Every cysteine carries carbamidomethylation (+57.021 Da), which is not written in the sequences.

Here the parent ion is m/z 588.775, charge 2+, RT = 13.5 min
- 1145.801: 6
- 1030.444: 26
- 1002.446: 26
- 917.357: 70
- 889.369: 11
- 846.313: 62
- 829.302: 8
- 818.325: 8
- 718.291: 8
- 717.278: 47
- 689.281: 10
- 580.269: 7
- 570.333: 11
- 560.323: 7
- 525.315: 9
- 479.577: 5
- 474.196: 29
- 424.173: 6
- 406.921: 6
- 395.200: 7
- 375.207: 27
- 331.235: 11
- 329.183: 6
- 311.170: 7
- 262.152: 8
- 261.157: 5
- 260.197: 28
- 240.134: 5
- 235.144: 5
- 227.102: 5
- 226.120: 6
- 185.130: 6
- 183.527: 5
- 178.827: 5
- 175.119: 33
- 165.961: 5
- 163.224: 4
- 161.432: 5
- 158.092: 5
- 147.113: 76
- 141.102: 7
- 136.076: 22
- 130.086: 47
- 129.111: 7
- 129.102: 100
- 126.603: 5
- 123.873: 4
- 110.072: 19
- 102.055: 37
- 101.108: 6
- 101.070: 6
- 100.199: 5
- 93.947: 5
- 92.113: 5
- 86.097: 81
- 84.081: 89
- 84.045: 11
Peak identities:
147.113 → y1 +K
260.197 → y2 +L
331.235 → y3 +A
474.196 → b4
717.278 → b6 +NE
846.313 → b7 +E
917.357 → b8 +A
1030.444 → b9 +L
129.102 → y1-H2O
130.086 → y1-NH3
1002.446 → y9-H2O
829.302 → b7-NH3
689.281 → a6
818.325 → a7
889.369 → a8
580.269 → prec-NH3(2+)
185.130 → AL internal
84.045 → imm E-H2O
84.081 → imm K-NH3
86.097 → imm L/I
101.108 → imm K
102.055 → imm E
Top candidate: RSDDNEEALK (99%)
Mods: none
Formula: C46H77N15O21
Theoretical neutral mass: 1175.5418 Da
Backbone bonds with an ion: 5 of 9
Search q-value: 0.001
Order not fixed by the main ion series: R1-D4, N5-E6

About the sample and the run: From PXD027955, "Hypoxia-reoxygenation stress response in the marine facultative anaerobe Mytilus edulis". Sample source (organism): Mytilus edulis. Sample details: material: digestive gland mitochondria; extract: phosphoprotein enrichment; treatment: hypoxia-reoxygenation (10 min anoxia, 15 min reoxygenation). The protein sample was treated with trypsin for digestion. Mass spectrometer used: Q Exactive.